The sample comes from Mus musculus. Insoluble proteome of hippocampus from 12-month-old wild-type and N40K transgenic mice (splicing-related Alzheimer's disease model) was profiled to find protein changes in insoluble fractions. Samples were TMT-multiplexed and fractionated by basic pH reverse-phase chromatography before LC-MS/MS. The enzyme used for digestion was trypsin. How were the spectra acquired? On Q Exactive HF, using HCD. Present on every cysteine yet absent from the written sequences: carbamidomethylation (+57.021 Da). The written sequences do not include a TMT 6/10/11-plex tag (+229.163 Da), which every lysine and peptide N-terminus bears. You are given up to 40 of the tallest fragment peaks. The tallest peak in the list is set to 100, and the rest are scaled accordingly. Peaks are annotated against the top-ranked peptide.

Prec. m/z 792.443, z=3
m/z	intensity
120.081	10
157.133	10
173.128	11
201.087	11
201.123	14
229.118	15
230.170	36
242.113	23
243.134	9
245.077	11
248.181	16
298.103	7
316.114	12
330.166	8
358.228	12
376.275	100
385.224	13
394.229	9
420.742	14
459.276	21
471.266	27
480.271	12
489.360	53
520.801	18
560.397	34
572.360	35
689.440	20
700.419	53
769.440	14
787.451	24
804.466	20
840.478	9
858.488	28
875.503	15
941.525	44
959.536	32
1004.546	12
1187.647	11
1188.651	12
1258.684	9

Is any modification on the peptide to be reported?
None to report.

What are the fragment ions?
376.28 = y(1), 489.36 = y(2), 560.40 = y(3), 689.44 = y(4), 804.47 = y(5), 875.50 = y(6), 1004.55 = y(7), 358.23 = b(1), 459.28 = b(2), 572.36 = b(3), 700.42 = b(4), 787.45 = b(5), 858.49 = b(6), 959.54 = b(7), 1187.65 = b(9), 1258.68 = b(10), 769.44 = b(5)-H2O, 840.48 = b(6)-H2O, 941.53 = b(7)-H2O, 173.13 = internal TV-CO, 201.09 = internal EA, 201.12 = internal TV, 229.12 = internal VE, 243.13 = internal IE, 245.08 = internal DE, 298.10 = internal EAD-H2O, 316.11 = internal EAD, 330.17 = internal TVE, 230.17 = intact tag, 1188.65 = b(9)+i

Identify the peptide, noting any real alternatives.
QTLQSATVEAIEADEAIK (99%)

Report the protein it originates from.
Protein phosphatase 3 catalytic subunit alpha (Ppp3ca, P63328), residues 442 to 459.